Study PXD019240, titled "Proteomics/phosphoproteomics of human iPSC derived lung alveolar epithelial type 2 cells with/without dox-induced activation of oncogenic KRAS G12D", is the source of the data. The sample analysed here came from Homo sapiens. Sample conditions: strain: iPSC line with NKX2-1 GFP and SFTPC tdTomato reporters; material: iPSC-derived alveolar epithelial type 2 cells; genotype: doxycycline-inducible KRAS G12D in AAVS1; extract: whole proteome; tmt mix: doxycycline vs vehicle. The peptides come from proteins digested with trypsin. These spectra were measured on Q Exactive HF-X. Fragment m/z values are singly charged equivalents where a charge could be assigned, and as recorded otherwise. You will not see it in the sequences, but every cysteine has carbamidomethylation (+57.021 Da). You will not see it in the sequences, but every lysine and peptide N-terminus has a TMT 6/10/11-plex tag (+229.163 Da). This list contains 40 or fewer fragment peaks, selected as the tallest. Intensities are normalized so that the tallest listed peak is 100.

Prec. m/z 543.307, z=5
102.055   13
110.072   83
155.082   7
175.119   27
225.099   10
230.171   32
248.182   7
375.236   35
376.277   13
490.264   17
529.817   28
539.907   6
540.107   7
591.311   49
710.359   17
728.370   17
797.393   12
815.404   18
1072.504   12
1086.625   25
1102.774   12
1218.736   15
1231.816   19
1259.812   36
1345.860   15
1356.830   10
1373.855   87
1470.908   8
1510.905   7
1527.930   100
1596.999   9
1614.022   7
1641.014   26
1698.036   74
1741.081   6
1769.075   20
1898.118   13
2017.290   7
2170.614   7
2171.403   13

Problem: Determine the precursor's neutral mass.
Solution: From (m/z − 1.00728) × 5 we get 2711.499 Da.

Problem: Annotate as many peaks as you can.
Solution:
m/z 175.119: y1 +R
m/z 375.236: y3 +SL
m/z 490.264: y4 +D
m/z 591.311: y5 +T
m/z 728.370: y6 +H
m/z 815.404: y7 +S
m/z 1072.504: y10 +GAE
m/z 1259.812: b4
m/z 1373.855: b5 +N
m/z 1470.908: b6 +P
m/z 1527.930: b7 +G
m/z 1641.014: b8 +L
m/z 1698.036: b9 +G
m/z 1769.075: b10 +A
m/z 1898.118: b11 +E
m/z 710.359: y6-H2O
m/z 797.393: y7-H2O
m/z 1356.830: b5-NH3
m/z 1510.905: b7-NH3
m/z 1102.774: a3
m/z 1231.816: a4
m/z 1345.860: a5
m/z 1741.081: a10
m/z 539.907: prec-NH3^5
m/z 155.082: int. PG
m/z 225.099: int. SH
m/z 102.055: imm E
m/z 110.072: imm H
m/z 230.171: tag ion
m/z 540.107: prec-NH3^5 iso1

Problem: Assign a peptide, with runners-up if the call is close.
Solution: KKWENPGLGAESHTDSLR
Confidence: almost certain, 99%

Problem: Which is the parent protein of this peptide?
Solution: LIM domain and actin-binding protein 1 (LIMA1, Q9UHB6), residues 74 to 91.

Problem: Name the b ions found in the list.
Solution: b4, b5, b6, b7, b8, b9, b10 and b11.

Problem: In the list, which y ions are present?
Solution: y1, y3, y4, y5, y6, y7 and y10.